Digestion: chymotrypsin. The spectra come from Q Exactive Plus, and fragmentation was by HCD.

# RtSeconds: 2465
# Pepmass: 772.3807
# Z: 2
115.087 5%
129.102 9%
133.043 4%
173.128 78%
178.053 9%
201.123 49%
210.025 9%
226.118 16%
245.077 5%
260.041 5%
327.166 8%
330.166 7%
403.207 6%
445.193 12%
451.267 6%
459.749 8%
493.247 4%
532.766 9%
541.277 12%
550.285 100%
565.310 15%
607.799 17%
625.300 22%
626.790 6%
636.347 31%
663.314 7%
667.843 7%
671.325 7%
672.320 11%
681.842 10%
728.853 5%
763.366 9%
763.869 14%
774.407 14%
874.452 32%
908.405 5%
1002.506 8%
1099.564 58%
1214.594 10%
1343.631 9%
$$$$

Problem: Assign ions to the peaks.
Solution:
ion	m/z
y3 +RIY	451.27
y4 +N	565.31
y5 +A	636.35
y7 +TH	874.45
y8 +Q	1002.51
y9 +P	1099.56
y9++	550.29
y10 +D	1214.59
y10++	607.80
y11 +E	1343.63
y11++	672.32
b2 +SL	201.12
b3 +E	330.17
b4 +D	445.19
b8	908.41
b11++ +ANR	625.30
b12++ +I	681.84
y8-NH3++	493.25
y9-H2O++	541.28
y11-H2O++	663.31
a2	173.13
parent-H2O++	763.37
parent-NH3++	763.87
internal PQ	226.12
internal ED	245.08
internal PQT	327.17

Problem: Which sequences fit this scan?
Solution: SLEDPQTHANRIY
Chance of being right: 0.99